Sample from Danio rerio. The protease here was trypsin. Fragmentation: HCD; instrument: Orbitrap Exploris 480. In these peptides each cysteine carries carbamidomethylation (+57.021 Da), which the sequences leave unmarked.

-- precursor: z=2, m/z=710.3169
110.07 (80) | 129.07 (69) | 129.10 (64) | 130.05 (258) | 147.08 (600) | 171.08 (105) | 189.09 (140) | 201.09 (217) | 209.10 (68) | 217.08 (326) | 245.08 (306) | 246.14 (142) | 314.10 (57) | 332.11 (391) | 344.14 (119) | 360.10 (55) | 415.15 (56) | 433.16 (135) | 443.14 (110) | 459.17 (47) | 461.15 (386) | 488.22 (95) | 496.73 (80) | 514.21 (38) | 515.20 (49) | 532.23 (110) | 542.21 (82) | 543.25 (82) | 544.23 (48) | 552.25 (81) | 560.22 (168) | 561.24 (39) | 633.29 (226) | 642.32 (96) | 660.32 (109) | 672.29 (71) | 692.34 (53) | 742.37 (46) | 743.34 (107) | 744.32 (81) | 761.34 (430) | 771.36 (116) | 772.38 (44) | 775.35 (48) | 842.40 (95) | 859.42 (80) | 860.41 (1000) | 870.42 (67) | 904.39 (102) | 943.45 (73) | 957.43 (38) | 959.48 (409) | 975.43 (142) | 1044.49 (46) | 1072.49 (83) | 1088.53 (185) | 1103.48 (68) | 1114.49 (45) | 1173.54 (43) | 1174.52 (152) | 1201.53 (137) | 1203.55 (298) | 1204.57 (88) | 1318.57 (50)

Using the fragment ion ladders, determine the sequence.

The precursor appears at m/z 710.3169 with charge 2+; its neutral mass is 1418.619 Da.

Take water plus a proton (19.018) as the start and read the y series from the C-terminus:
y ion 633.29: +614.27 = a stretch of undetermined residues
y ion 761.34: +128.05 = Q
y ion 860.41: +99.07 = V
y ion 959.48: +99.07 = V
y ion 1088.53: +129.05 = E
y ion 1203.55: +115.02 = D
y ion 1318.57: +115.02 = D
Delta mass, final y ion to intact peptide (MH+): 101.06 = T

Beginning at a proton (1.007), read the b ions from the N-terminus:
b2 217.08: +216.07 = a mass that would fit D + T, or E + S
b3 332.11: +115.03 = D
b4 461.15: +129.04 = E
b5 560.22: +99.07 = V
b ion 943.45: +383.23 = a stretch of undetermined residues
b ion 1072.49: +129.04 = E
b ion 1201.53: +129.04 = E
Spacing between the final b ion and MH+ minus water: 200.09 = a mass that would fit A + E

b 943.45 plus y 633.29 differs from the neutral mass plus two protons by 156.11 = R

Reading, N- to C-terminus: TDDEVVQREE(200.09 Da) (unresolved stretches are given as masses).

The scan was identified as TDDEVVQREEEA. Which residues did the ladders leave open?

200.09: EA, 200.080 by calculation
Calculated mass 1418.616 Da; observed 1418.619 Da.

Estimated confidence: near certain
Ions assigned: 633.29 = y5 | 761.34 = y6 | 860.41 = y7 | 959.48 = y8 | 1088.53 = y9 | 1203.55 = y10 | 1318.57 = y11 | 217.08 = b2 | 332.11 = b3 | 461.15 = b4 | 560.22 = b5 | 943.45 = b8 | 1072.49 = b9 | 1201.53 = b10 | 201.09 = y2-H2O | 459.17 = y4-H2O | 743.34 = y6-H2O | 842.40 = y7-H2O | 314.10 = b3-H2O | 443.14 = b4-H2O | 542.21 = b5-H2O | 189.09 = a2 | 433.16 = a4 | 532.23 = a5 | 1044.49 = a9 | 1173.54 = a10 | 245.08 = int(DE) | 344.14 = int(DEV) | 360.10 = int(DDE) | 544.23 = int(REEE)